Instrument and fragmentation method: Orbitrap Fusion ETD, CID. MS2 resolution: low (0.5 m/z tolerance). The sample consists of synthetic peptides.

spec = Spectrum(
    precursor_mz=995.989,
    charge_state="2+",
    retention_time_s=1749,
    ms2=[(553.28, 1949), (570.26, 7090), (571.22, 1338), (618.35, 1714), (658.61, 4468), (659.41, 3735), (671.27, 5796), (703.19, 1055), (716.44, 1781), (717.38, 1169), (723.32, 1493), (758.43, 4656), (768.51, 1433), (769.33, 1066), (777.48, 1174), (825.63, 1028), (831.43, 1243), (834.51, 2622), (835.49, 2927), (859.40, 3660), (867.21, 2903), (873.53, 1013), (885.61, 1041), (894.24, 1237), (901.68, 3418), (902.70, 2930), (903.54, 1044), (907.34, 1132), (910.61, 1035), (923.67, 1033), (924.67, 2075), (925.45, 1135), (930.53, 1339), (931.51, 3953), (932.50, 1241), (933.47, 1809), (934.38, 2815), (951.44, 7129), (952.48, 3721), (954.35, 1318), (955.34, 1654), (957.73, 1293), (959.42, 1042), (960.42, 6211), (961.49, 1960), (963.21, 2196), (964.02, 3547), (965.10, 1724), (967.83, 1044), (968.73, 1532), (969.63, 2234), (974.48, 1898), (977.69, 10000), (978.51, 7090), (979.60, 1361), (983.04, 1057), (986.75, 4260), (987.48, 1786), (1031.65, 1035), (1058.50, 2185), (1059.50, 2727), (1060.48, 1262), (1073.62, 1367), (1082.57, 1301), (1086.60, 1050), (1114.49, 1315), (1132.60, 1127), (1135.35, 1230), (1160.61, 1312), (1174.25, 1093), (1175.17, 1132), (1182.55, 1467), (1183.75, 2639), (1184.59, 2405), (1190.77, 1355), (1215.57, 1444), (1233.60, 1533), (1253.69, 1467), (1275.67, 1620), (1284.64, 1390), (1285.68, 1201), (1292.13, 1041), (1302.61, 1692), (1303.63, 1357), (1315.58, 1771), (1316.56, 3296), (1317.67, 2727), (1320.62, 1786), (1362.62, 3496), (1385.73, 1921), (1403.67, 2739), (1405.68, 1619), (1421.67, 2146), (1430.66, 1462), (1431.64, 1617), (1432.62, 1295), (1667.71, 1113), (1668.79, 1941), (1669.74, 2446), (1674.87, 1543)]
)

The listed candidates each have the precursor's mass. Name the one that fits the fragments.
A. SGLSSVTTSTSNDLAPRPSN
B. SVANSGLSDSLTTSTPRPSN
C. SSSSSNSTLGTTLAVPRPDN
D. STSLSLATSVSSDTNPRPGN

B, sequence SVANSGLSDSLTTSTPRPSN. Matches among the b and y ions: 7 for A, 20 for B, 4 for C and 4 for D.

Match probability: 0.99
Labelled peaks: 553.28 -> y_5-NH3, 570.26 -> y_5, 571.22 -> y_5 M+1, 671.27 -> y_6, 716.44 -> b_8, 758.43 -> y_7, 831.43 -> b_9, 859.40 -> y_8, 960.42 -> y_9, 961.49 -> y_9 M+1, 986.75 -> prec-H2O++, 1073.62 -> y_10, 1114.49 -> b_12-H2O, 1132.60 -> b_12, 1160.61 -> y_11, 1215.57 -> b_13-H2O, 1233.60 -> b_13, 1275.67 -> y_12, 1302.61 -> b_14-H2O, 1303.63 -> b_14-H2O M+1, 1320.62 -> b_14, 1362.62 -> y_13, 1403.67 -> b_15-H2O, 1421.67 -> b_15, 1674.87 -> b_17